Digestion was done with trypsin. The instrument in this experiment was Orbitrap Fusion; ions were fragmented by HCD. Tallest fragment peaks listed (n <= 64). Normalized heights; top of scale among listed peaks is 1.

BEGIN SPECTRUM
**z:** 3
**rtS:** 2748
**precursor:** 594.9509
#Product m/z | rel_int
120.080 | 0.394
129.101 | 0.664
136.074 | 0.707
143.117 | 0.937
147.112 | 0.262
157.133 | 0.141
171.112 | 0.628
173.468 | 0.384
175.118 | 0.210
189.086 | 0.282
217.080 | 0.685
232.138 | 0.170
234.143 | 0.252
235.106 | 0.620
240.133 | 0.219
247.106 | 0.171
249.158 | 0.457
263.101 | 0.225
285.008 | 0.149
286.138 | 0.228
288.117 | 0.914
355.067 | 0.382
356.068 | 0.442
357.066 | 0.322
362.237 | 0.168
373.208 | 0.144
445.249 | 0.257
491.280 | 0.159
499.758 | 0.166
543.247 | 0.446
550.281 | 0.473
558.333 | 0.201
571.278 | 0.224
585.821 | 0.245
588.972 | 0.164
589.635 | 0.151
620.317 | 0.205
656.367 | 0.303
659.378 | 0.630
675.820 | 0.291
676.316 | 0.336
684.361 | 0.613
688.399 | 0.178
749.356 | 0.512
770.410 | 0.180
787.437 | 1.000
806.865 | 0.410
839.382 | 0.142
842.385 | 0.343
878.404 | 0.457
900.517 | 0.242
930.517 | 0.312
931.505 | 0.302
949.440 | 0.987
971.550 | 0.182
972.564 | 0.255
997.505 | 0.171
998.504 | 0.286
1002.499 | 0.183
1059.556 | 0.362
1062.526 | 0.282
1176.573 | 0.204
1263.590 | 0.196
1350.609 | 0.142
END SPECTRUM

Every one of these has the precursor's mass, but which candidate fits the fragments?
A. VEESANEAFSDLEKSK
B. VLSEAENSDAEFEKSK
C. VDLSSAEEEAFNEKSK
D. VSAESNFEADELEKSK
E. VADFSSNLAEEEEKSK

VADFSSNLAEEEEKSK, labeled E. How many b and y ions match? 5 for A, 5 for B, 5 for C, 5 for D and 16 for E.

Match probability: 99%
Fragment matches: {"120.08": "imm. F", "129.10": "y1-H2O", "143.12": "a2", "147.11": "y1", "171.11": "b2", "234.14": "y2", "286.14": "b3", "362.24": "y3", "491.28": "y4", "620.32": "y5", "675.82": "y12++", "676.32": "y12++ iso1", "749.36": "y6", "806.87": "y14++", "842.39": "y15++", "878.40": "y7", "949.44": "y8", "1062.53": "y9", "1176.57": "y10", "1263.59": "y11"}